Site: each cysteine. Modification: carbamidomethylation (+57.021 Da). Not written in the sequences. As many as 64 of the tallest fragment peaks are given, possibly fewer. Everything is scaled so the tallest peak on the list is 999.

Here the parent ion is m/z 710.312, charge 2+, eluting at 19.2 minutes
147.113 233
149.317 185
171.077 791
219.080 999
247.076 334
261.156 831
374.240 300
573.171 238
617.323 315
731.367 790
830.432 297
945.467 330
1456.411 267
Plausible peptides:
1. DMNNDVNNEINK [near certain]
Intensity explained: 79% | Backbone bonds with an ion: 8 of 11 | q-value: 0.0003 | Measured neutral mass: 1418.609 Da
Fragment ions:
y1: 147.113
a2: 219.080
b2: 247.076
y2: 261.156
y3: 374.240
b5-NH3: 573.171
y5: 617.323
y6: 731.367
y7: 830.432
y8: 945.467

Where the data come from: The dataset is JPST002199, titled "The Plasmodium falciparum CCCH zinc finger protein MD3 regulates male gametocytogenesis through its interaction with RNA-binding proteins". Recorded for this sample: organism: Plasmodium falciparum. enzyme=trypsin. Precursor fragmentation: HCD.